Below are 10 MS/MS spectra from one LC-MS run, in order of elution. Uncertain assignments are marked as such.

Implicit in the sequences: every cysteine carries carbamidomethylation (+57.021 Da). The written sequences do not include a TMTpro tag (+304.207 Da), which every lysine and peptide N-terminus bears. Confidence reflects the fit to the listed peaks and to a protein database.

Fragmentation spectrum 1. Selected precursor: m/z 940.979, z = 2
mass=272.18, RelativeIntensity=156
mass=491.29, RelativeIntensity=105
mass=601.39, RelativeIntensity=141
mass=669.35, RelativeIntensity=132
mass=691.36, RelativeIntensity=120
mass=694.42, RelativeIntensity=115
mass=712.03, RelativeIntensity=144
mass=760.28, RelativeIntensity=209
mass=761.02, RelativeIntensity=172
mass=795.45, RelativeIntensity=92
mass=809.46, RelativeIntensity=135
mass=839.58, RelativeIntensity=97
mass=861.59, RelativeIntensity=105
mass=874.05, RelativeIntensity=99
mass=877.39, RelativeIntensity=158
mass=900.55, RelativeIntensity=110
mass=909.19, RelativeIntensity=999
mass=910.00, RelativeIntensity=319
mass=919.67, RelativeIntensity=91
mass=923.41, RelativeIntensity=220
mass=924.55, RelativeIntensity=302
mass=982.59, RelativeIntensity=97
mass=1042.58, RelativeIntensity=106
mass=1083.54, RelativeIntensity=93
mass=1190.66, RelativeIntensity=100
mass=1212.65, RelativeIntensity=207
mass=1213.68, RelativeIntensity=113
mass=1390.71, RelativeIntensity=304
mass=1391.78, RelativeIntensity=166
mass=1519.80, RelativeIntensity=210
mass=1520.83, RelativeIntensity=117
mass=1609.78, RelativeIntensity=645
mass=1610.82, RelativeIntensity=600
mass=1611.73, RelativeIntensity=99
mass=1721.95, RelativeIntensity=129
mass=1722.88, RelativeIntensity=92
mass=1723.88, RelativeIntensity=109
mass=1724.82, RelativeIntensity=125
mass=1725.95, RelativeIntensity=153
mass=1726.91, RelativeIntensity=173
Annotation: 272.18 is y2 +PR; 669.35 is y6; 982.59 is b5; 1083.54 is b6 +T; 1212.65 is b7 +E; 1609.78 is b11; 1213.68 is b7 isotope; 1610.82 is b11 isotope
Suggested sequence: CYQILTEPNADPR
ID confidence: 0.55

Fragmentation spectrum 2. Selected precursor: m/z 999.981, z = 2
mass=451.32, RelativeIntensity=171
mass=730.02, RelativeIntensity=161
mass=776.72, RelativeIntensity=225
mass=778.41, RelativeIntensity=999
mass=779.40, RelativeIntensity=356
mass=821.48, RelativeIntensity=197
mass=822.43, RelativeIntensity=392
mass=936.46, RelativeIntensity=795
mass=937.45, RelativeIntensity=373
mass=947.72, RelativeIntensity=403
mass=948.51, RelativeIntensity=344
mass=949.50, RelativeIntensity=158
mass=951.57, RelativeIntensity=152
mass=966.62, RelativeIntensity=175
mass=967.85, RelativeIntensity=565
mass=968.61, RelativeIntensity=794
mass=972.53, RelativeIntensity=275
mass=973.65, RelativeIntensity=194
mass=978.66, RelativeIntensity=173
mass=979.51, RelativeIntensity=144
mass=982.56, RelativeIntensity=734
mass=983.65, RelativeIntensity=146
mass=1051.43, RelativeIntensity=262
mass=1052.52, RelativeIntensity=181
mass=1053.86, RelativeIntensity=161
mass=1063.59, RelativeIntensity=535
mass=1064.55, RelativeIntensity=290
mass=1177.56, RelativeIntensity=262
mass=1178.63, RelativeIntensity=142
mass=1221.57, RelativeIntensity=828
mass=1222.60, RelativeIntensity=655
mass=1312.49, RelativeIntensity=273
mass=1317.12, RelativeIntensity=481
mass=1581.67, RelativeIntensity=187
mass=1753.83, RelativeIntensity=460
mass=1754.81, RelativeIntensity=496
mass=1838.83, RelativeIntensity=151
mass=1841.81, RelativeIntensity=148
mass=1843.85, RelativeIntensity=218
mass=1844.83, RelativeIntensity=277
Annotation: 822.43 is y8; 936.46 is y9 +N; 1051.43 is y10 +N[+0.9840]; 1221.57 is y12 +GI; 1581.67 is y15 +NMN[+0.9840]; 778.41 is b4; 1063.59 is b7 +GIN[+0.9840]; 1177.56 is b8 +N; 1753.83 is b14; 779.40 is b4 isotope; 937.45 is y9 isotope; 1052.52 is y10 isotope; 1064.55 is b7 isotope; 1178.63 is b8 isotope; 1222.60 is y12 isotope; 1754.81 is b14 isotope
Suggested sequence: INMN[+0.9840]GIN[+0.9840]NSSGMVDAR
ID confidence: 0.80
Could also be: INMN[+0.9840]GINN[+0.9840]SSGMVDAR, 0.05
Too few site-determining ions to place the modification firmly.

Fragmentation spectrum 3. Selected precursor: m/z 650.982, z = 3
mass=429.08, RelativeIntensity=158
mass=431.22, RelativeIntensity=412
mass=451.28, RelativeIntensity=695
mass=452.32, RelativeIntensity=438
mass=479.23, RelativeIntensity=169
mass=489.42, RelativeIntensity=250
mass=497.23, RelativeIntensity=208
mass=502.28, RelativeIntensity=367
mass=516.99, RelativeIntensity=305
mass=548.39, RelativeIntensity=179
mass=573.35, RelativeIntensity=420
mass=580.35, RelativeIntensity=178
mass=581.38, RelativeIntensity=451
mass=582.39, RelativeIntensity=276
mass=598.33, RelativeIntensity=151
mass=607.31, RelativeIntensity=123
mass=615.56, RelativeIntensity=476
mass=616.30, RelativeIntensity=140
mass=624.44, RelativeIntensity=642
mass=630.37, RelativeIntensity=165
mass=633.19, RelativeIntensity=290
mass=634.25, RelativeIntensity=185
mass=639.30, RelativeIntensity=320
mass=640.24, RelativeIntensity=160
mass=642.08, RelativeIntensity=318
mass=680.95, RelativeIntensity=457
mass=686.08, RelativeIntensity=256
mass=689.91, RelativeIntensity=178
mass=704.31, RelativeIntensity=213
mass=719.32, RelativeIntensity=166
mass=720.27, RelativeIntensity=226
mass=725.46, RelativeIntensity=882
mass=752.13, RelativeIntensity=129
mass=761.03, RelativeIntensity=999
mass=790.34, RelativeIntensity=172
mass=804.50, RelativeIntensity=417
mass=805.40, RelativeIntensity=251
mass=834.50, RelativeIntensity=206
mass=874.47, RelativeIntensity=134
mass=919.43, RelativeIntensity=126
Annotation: 431.22 is y3 +FQH; 502.28 is y4 +A; 573.35 is y5 +A; 704.31 is y6 +M; 805.40 is y7 +T; 919.43 is y8 +N; 581.38 is y10(2+) +LE; 790.34 is b6; 516.99 is b8(2+) +LE; 624.44 is b10(2+) +NT; 689.91 is b11(2+) +M; 725.46 is b12(2+) +A; 761.03 is b13(2+) +A; 834.50 is b14(2+) +F; 615.56 is b10-H2O(2+); 680.95 is b11-H2O(2+); 752.13 is b13-H2O(2+)
Suggested sequence: GGAGENLENTMAAFQH
ID confidence: 0.90
Bond coverage: 8 of 15 | Stretches of unproven order: G1-N6, L7-E8, Q15-H16

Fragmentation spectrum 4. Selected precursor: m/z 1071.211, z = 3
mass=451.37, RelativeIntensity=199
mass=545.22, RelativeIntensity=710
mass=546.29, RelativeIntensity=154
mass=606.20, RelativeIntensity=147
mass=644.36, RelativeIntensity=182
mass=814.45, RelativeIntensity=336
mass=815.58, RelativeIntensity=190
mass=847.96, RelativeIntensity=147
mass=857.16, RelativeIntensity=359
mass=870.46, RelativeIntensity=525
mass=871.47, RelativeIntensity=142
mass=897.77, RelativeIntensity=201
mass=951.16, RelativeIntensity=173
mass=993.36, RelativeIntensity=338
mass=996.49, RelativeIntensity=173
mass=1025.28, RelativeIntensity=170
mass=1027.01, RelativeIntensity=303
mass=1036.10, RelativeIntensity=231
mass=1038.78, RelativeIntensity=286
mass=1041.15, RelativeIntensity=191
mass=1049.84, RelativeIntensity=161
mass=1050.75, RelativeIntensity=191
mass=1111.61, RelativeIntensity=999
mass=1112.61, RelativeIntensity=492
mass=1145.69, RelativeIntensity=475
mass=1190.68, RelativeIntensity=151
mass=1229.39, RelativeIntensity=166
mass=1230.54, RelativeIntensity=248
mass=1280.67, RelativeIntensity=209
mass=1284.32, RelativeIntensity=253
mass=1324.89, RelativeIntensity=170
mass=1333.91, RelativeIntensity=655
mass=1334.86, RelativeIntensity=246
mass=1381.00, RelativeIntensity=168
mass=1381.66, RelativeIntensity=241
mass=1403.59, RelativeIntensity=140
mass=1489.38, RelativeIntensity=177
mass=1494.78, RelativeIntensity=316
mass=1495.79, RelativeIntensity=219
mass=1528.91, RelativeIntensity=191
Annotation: 545.22 is y5; 644.36 is y6 +V; 814.45 is y8 +GL; 1111.61 is y11 +PSL; 870.46 is b5; 1280.67 is b9; 1381.66 is b10 +T; 1494.78 is b11 +L; 951.16 is b15(2+); 1050.75 is b17(2+) +AQ; 1284.32 is b22(2+); 1333.91 is b23(2+) +V; 996.49 is y10-H2O; 1324.89 is b23-H2O(2+); 546.29 is y5 isotope; 871.47 is b5 isotope; 1112.61 is y11 isotope; 1495.79 is b11 isotope
Suggested sequence: SYVSEPELATLSGDM[+15.9949]AQPSLGLVGPESR selected as M+1
ID confidence: 0.85
Could also be: SYVSEP[+15.9949]ELATLSGDMAQPSLGLVGPESR selected as M+1, 0.05
Too few site-determining ions to place the modification firmly.
Bond coverage: 9 of 27 | Stretches of unproven order: S1-E5, P6-A9, S12-M15, A16-Q17, P18-L20, G21-L22, G24-R28

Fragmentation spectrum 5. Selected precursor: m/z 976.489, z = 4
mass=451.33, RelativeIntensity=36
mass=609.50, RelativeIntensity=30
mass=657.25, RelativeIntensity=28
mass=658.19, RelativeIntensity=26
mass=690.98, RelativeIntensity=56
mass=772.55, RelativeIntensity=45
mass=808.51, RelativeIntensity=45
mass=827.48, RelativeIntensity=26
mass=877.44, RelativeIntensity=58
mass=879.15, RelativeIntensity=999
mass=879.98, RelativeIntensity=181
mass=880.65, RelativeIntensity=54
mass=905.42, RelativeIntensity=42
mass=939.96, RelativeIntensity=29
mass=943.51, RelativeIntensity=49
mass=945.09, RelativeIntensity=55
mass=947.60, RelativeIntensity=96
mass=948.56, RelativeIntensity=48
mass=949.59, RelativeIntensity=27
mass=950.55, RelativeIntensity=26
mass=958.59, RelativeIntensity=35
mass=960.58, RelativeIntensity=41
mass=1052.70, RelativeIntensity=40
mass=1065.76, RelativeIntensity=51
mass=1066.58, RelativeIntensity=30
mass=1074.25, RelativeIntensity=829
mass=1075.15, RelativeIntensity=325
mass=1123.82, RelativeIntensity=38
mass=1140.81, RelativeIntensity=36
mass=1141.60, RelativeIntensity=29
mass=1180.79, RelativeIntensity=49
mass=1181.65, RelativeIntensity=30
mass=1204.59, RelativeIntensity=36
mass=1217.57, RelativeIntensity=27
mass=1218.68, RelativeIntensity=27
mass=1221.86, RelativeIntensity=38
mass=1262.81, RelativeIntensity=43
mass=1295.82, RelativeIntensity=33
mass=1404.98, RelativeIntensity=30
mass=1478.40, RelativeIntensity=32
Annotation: 451.33 is y1 +K; 827.48 is y11(2+); 1074.25 is y16(2+); 1123.82 is y17(2+) +V; 1180.79 is y18(2+) +N; 1217.57 is b8; 879.15 is b12(2+)
Suggested sequence: LLNQEEGEYYNVPIPEGDEEGN[+0.9840]MELRQK
ID confidence: 0.45
Could also be: LLNQEEGEYYNVPIPEGDEEGNMELRQ[+0.9840]K, 0.15; LLNQEEGEYYNVPIPEGDEEGNMELR[+0.9840]QK, 0.15
Too few site-determining ions to place the modification firmly.

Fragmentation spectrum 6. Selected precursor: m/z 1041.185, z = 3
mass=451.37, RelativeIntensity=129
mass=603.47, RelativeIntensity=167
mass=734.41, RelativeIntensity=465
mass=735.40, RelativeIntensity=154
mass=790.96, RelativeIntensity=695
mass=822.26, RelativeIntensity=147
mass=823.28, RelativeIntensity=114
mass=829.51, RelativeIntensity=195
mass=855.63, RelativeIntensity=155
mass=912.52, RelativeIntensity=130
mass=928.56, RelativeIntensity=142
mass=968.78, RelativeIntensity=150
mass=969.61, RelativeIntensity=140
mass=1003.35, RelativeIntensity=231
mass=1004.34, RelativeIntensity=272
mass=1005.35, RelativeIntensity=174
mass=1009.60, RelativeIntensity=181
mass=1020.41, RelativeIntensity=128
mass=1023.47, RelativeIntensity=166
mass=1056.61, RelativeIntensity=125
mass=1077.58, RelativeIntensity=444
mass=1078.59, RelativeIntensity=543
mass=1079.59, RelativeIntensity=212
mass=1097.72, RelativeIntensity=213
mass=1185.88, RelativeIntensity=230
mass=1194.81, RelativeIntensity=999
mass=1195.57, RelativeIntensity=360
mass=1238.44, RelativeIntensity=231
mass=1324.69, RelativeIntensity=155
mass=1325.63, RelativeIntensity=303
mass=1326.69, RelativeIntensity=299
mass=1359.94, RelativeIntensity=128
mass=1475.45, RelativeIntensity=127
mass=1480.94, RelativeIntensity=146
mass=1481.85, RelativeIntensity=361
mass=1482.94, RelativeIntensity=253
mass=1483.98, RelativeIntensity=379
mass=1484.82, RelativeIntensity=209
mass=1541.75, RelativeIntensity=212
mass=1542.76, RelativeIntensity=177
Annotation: 829.51 is y8; 928.56 is y9 +V; 1056.61 is y10 +Q; 1541.75 is y14; 1194.81 is y21(2+); 1359.94 is y24(2+) +TND; 734.41 is b4; 603.47 is b8(2+); 790.96 is b11(2+) +EMD; 855.63 is b12(2+) +E; 912.52 is b13(2+) +N; 968.78 is b14(2+) +L; 1097.72 is b16(2+) +EQ; 1185.88 is y11 or y21-H2O(2+); 735.40 is b4 isotope; 1542.76 is y14 isotope
Suggested sequence: VTNDAREN[+0.9840]EMDENLEQVSGIIGNLR
ID confidence: 0.80

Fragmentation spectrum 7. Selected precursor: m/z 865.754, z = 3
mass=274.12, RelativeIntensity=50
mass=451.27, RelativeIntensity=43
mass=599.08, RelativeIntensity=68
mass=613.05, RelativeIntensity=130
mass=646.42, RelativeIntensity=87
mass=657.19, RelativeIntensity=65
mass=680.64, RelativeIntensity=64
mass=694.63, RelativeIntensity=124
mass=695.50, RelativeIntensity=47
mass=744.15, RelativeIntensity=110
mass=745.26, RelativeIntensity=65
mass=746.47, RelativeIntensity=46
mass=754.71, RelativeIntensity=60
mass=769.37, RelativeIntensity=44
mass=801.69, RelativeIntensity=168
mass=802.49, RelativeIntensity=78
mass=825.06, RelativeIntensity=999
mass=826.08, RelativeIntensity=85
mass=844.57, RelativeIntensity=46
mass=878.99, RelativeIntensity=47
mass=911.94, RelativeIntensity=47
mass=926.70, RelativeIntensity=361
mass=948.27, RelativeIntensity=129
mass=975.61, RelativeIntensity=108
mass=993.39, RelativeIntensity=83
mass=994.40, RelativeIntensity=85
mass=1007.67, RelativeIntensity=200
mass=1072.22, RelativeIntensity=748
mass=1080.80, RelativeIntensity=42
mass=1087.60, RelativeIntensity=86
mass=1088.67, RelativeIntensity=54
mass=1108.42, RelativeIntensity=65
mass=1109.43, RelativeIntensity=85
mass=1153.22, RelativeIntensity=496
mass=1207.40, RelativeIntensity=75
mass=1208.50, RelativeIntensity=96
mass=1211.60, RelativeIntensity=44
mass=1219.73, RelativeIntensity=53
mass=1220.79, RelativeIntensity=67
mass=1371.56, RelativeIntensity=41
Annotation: 994.40 is y7; 1109.43 is y8 +D; 1208.50 is y9 +V; 1371.56 is y10 +Y; 754.71 is y11(2+) +H; 975.61 is y15(2+); 646.42 is b3 +IID; 844.57 is b5 +VV; 1087.60 is b7 +QD; 613.05 is b8(2+) +H; 694.63 is b9(2+) +Y; 744.15 is b10(2+) +V; 801.69 is b11(2+) +D; 1072.22 is b15-H2O(2+); 1088.67 is b7 isotope
Suggested sequence: IIDVVQDHYVDWEQ[+0.9840]DMER
ID confidence: 0.55
Could also be: IIDVVQDHYVDWEQDMER selected as M+1, 0.35

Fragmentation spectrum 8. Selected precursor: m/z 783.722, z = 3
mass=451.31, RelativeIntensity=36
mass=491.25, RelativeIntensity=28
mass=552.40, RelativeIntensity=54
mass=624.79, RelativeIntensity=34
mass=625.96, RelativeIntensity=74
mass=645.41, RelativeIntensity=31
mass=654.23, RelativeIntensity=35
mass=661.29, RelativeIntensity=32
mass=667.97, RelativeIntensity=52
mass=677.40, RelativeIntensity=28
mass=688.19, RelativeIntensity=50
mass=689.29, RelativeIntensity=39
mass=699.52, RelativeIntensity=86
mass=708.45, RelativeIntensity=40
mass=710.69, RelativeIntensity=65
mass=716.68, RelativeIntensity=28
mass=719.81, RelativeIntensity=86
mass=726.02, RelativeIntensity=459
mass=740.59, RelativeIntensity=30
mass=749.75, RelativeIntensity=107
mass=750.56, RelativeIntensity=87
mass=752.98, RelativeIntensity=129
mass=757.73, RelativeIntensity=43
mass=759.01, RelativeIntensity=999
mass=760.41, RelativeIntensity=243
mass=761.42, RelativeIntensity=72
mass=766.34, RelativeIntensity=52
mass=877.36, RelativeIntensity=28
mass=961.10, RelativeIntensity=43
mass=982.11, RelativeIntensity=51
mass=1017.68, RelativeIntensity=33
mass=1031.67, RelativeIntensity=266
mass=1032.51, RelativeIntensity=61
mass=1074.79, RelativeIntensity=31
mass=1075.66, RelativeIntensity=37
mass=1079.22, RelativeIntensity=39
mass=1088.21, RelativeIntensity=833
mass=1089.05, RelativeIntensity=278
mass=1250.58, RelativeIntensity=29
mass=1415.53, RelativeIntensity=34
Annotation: 661.29 is b3 +NLE; 760.41 is b4 +V; 1250.58 is b8; 699.52 is b9(2+) +F; 749.75 is b10(2+) +T; 982.11 is b14(2+); 1031.67 is b15(2+) +V; 1088.21 is b16(2+) +I; 1079.22 is b16-H2O(2+); 761.42 is b4 isotope
Suggested sequence: NLEVPTYEFTSDDM[+15.9949]VIVG
ID confidence: 0.60

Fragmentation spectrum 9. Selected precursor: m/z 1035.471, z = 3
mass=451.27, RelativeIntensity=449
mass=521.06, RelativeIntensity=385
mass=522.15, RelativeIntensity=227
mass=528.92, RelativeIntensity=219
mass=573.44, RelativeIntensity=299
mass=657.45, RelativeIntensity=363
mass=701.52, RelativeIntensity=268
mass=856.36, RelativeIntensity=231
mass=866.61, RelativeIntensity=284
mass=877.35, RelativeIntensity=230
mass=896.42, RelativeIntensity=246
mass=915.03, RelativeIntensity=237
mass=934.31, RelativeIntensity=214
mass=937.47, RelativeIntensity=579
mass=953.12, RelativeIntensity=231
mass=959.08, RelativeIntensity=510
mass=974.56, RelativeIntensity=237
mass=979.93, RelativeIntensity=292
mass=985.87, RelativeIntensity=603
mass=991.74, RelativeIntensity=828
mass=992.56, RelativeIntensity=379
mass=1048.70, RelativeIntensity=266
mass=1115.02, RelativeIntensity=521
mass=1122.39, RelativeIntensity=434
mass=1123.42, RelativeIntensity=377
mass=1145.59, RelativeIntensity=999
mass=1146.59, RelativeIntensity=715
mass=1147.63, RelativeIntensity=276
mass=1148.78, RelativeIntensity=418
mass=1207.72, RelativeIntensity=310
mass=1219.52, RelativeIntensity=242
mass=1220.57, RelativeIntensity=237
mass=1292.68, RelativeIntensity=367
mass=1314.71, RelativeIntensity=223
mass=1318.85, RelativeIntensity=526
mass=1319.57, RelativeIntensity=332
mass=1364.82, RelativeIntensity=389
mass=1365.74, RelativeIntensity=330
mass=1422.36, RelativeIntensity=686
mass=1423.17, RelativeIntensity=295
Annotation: 1122.39 is y10; 1145.59 is b10; 573.44 is b10(2+); 991.74 is b19-H3PO4(2+) or b18(2+); 1123.42 is y10 isotope; 1146.59 is b10 isotope
Suggested sequence: LLSPAGSSGAPASPACSS[+79.9663]PPSSEFMDVN
ID confidence: 0.25
Could also be: LLSPAGSSGAPAS[+79.9663]PACSSPPSSEFMDVN, 0.20; LLSPAGSSGAPASPACS[+79.9663]SPPSSEFMDVN, 0.05
Too few site-determining ions to place the modification firmly.

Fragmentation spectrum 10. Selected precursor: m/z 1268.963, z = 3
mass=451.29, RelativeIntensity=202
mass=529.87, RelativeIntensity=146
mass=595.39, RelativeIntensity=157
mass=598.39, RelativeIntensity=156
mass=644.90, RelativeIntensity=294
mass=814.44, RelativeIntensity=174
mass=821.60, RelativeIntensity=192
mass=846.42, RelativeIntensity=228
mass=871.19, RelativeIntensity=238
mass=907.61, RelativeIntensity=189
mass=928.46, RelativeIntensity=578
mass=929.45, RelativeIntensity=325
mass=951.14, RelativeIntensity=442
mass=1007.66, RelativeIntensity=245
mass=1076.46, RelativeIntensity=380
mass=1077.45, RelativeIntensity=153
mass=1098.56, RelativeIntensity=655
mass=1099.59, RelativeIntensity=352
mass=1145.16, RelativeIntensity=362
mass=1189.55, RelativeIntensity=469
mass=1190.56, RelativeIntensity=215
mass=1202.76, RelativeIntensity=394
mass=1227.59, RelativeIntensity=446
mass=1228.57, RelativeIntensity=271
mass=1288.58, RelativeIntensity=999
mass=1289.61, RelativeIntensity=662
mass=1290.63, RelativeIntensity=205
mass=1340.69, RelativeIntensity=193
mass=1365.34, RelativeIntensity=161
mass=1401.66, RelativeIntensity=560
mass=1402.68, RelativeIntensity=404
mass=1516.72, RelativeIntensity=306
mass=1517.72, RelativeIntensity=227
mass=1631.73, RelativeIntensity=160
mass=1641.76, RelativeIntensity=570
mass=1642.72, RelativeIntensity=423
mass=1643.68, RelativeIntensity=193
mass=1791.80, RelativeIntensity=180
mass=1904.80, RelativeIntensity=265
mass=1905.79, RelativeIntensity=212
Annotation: 451.29 is y1 +K; 598.39 is y2 +F; 814.44 is y4 +DT; 928.46 is y5 +N; 1098.56 is y7 +GL; 1227.59 is y8 +E; 1340.69 is y9 +I; 1641.76 is y12 +N[+0.9840]GE; 821.60 is y12(2+); 871.19 is y13(2+) +V; 951.14 is y14(2+) +C; 1007.66 is y15(2+) +L; 1145.16 is y17(2+) +N[+0.9840]C; 1202.76 is y18(2+) +D; 1365.34 is y21(2+) +LVL; 846.42 is b5; 1076.46 is b7 +TE; 1189.55 is b8 +L; 595.39 is b8(2+); 1288.58 is b9 +V; 644.90 is b9(2+); 1401.66 is b10 +L; 1516.72 is b11 +D; 1631.73 is b12 +N[+0.9840]; 1791.80 is b13 +C; 1904.80 is b14 +L; 929.45 is y5 isotope; 1077.45 is b7 isotope; 1099.59 is y7 isotope; 1190.56 is b8 isotope; 1228.57 is y8 isotope; 1402.68 is b10 isotope; 1517.72 is b11 isotope; 1642.72 is y12 isotope; 1905.79 is b14 isotope
Suggested sequence: SPEEVTELVLDN[+0.9840]CLCVN[+0.9840]GEIEGLNDTFK
ID confidence: 0.95
Bond coverage: 18 of 27 | Stretches of unproven order: S1-V5, T6-E7, N17-E19, G22-L23, D25-T26

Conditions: This sample is of Homo sapiens origin. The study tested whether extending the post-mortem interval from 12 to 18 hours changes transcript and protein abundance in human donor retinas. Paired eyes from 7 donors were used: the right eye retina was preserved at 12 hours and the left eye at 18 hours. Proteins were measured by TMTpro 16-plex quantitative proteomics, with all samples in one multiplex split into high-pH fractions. Experimental condition: material: retina (macular punch inferior to fovea); mixed in multiplex: post-mortem interval 12 h and 18 h, 7 donors; fraction: high pH fraction 21% acetonitrile. Digestion of the proteins employed trypsin. Setup: Orbitrap Eclipse, CID. Fragments were measured at unit resolution, so match them within 0.5 m/z.